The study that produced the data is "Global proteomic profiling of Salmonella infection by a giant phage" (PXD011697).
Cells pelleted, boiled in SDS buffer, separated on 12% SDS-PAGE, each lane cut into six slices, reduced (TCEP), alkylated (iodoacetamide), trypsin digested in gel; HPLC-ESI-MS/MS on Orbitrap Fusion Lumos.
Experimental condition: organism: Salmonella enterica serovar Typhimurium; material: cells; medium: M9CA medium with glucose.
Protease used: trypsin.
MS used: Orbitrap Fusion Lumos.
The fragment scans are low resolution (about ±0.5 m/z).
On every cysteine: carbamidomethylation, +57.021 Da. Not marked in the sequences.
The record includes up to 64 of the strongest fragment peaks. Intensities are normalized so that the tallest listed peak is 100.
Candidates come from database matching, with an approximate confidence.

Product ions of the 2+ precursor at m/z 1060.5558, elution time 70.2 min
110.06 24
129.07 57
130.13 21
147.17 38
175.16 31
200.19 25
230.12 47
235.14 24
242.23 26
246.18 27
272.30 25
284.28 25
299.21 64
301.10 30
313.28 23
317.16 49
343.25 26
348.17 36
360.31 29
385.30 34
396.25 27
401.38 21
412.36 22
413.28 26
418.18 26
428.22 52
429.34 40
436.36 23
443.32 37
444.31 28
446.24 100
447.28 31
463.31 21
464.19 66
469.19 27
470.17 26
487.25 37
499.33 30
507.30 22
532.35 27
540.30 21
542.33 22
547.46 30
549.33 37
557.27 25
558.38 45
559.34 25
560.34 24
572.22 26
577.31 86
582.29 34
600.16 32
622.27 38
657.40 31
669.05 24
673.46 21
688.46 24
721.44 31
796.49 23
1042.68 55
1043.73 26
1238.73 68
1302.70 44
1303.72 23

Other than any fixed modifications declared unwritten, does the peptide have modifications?
Yes. Mods: oxidation on M16.

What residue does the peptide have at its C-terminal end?
Lysine (K)

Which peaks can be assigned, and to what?
ion	m/z
y1	147.17
y2	246.18
y3	360.31
y4	507.30
y5	622.27
y6	721.44
y12	1302.70
b2	230.12
b3	317.16
b4	464.19
b5	577.31
y1-18	129.07
y3-17	343.25
b3-18	299.21
b4-18	446.24
b6-17	673.46
a5	549.33
b4-18 13C	447.28
y12 13C	1303.72

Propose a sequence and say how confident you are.
NDSFLLKPVSNAIVDM[+15.9949]NVK - firm, 99%

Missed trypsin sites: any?
None.

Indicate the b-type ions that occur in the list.
b2, b3, b4 and b5.

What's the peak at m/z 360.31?
Peak m/z 360.31 -> y3: the last 3 residues (NVK), charge 1+.